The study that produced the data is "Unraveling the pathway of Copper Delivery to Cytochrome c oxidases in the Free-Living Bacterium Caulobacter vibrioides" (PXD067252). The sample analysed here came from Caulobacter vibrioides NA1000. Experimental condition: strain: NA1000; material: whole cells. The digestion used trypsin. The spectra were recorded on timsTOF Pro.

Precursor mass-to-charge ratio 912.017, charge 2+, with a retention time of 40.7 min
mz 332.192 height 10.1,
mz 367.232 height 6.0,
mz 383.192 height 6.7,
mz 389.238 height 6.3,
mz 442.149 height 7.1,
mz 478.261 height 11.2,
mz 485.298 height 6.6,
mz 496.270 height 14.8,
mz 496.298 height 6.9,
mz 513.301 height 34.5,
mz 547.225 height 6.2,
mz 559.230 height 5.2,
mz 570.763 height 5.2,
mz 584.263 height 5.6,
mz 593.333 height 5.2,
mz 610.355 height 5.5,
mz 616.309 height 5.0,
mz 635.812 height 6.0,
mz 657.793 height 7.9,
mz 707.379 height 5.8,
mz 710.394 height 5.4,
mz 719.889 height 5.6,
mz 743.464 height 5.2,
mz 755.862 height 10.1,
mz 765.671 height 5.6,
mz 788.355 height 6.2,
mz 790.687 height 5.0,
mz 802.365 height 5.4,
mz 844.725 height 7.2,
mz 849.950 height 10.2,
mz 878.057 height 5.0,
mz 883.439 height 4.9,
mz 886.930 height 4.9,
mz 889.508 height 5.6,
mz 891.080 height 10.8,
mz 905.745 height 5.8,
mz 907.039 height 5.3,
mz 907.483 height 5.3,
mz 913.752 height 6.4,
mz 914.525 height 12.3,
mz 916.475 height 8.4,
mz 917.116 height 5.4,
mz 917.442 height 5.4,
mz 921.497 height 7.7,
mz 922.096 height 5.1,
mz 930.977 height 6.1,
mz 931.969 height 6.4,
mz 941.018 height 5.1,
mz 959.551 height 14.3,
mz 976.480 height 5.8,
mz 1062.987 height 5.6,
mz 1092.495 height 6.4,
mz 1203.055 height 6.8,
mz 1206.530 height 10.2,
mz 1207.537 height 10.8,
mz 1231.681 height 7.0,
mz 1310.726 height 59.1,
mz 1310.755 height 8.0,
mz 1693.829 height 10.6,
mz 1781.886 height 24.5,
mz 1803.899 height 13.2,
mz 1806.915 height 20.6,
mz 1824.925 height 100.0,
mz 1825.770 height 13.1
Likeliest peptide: LGITQPPLSQSIQALEK (prob. 90%)
Formula: C81H139N21O26; Calculated monoisotopic mass: 1822.0200 Da; Taxon: Caulobacter vibrioides; Precursor neutral mass: 1822.019 Da; Stretches of unproven order: L1-Q5, P7-A14, L15-K17
Peak labels: 1310.726: y_12; 513.301: b_5; 496.270: b_5-NH3; 389.238: y_3; 367.232: b_4-H2O; 889.508: b_9-H2O; 610.355: b_6; 593.333: b_6-NH3